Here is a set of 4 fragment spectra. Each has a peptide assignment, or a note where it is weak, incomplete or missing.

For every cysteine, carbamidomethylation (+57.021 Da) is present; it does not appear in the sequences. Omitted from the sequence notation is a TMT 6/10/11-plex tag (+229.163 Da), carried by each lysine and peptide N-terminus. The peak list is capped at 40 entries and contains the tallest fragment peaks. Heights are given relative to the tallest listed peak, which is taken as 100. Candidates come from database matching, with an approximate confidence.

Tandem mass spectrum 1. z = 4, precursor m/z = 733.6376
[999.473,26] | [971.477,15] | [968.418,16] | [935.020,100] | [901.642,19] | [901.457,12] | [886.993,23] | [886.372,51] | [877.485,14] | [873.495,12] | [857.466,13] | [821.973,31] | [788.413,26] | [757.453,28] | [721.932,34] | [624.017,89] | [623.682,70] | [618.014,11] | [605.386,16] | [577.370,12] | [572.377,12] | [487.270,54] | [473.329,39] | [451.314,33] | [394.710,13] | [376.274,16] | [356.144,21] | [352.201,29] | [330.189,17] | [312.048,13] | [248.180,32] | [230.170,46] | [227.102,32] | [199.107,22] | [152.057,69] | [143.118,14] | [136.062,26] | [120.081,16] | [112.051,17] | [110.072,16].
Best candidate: not identified

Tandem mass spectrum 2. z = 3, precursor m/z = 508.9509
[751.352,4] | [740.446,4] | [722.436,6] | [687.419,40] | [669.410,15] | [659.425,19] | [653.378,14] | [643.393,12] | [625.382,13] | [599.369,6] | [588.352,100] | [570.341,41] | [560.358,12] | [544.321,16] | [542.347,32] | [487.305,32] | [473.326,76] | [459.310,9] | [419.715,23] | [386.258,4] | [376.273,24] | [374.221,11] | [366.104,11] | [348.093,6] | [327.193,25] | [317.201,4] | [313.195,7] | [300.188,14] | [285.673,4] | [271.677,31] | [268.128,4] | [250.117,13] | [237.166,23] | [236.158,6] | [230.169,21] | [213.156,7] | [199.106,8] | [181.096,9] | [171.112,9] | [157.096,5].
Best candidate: SGLTVPTS[Phospho]PK, likely; alternatively SGLTVPT[Phospho]SPK, unlikely
Peak labels, assuming the first:
* 376.273 = y1
* 473.326 = y2
* 237.166 = y2^2+
* 419.715 = y5^2+
* 317.201 = b1
* 374.221 = b2
* 487.305 = b3
* 588.352 = b4
* 687.419 = b5
* 542.347 = y3-H3PO4
* 271.677 = y3-H3PO4^2+
* 643.393 = y4-H3PO4
* 740.446 = y5-H3PO4
* 570.341 = b4-H2O
* 669.410 = b5-H2O
* 459.310 = a3
* 560.358 = a4
* 659.425 = a5
* 171.112 = internal-GL
* 181.096 = internal-PT-H2O
* 199.106 = internal-PT
* 348.093 = internal-PTS[Phospho]-H2O
* 366.104 = internal-PTS[Phospho]
* 230.169 = cleaved tag

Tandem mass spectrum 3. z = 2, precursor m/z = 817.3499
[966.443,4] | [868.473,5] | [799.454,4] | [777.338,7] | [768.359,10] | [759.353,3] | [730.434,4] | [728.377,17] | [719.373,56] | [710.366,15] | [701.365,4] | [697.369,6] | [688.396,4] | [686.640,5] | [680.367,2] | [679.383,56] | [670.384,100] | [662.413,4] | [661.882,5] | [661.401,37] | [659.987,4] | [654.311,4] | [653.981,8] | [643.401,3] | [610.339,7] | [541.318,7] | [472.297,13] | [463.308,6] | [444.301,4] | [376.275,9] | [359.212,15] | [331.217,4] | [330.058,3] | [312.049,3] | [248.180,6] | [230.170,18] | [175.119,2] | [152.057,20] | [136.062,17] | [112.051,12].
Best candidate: unassigned

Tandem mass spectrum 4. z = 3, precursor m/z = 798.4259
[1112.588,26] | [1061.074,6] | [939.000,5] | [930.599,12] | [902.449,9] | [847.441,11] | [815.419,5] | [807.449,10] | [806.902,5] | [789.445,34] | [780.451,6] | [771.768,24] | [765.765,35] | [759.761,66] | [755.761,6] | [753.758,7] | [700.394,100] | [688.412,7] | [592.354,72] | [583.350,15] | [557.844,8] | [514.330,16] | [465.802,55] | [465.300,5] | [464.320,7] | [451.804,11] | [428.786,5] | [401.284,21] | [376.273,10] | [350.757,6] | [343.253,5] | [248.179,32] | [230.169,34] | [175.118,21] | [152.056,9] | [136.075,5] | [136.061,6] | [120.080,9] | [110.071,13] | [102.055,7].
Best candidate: IKTEPSS[Phospho]PLSDPSDIIR, probable
Peak labels:
* 175.118 = y1
* 401.284 = y3
* 700.394 = y6
* 815.419 = y7
* 902.449 = y8
* 1112.588 = y10
* 343.253 = b1
* 350.757 = b2^2+
* 930.599 = b4
* 465.802 = b4^2+
* 514.330 = b5^2+
* 557.844 = b6^2+
* 847.441 = b11^2+
* 592.354 = b7-H3PO4^2+
* 765.765 = p-H3PO4^3+
* 102.055 = imm(E)
* 230.169 = cleaved tag

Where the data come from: Species of origin: Homo sapiens. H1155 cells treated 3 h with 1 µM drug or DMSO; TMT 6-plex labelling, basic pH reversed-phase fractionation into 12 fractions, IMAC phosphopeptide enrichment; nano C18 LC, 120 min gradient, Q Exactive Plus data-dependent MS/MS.